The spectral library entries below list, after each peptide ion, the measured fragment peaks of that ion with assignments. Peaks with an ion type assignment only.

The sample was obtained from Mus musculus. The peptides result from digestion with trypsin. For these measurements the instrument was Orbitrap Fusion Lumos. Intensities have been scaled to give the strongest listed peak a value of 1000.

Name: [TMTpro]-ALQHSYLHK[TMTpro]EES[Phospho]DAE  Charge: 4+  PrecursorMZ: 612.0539
'110.071' '719' [Imm-H]; '148.060' '294' [y1]
'219.097' '94' [y2]; '305.214' '331' [whole tag]
'353.157' '131' [int(QHS)]; '376.251' '704' [b1]
'489.335' '815' [b2]; '501.245' '98' [int(HSYL)]
'589.398' '115' [a3]; '617.394' '1000' [b3]
'754.452' '336' [b4]; '823.473' '293' [b5-H2O]
'986.536' '406' [b6-H2O]; '1004.548' '311' [b6]
'1093.532' '91' [y7-H3PO4]; '1117.631' '517' [b7]
'1226.695' '197' [a8]; '1230.591' '172' [y8-H3PO4]
'1254.691' '305' [b8]; '1593.769' '164' [y11-H3PO4]
'1668.978' '94' [b9-H2O]; '1686.991' '289' [b9]
'1730.827' '140' [y12-H3PO4]; '1816.034' '387' [b10]
Confidence: secure